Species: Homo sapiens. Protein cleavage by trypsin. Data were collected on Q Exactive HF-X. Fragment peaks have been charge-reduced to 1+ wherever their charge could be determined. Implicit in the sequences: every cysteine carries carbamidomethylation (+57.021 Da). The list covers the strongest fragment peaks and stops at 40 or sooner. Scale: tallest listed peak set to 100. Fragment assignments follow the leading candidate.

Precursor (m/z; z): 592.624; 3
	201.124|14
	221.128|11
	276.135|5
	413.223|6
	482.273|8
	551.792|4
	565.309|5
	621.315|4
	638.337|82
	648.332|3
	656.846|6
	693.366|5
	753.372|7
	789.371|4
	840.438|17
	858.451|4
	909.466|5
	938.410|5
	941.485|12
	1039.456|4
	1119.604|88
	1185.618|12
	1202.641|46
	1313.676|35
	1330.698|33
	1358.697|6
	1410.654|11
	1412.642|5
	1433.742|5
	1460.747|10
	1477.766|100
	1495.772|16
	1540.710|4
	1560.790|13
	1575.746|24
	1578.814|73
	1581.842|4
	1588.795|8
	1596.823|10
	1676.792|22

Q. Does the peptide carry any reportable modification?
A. Yes - phosphorylation on T5.

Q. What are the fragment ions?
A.
413.22 → y_3
638.34 → y_5
753.37 → y_6
909.47 → y_7
1119.60 → y_9
1575.75 → y_12
1676.79 → y_13
201.12 → b_2
621.32 → y_5-NH3
551.79 → y_9-NH3^2+
1202.64 → y_10-H3PO4
1330.70 → y_11-H3PO4
1410.65 → y_11-H2O
1477.77 → y_12-H3PO4
1578.81 → y_13-H3PO4
276.14 → internal FQ
482.27 → internal PLRD

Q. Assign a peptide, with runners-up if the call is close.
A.
1. VTFQT(ph)PLRDPQTHR 99%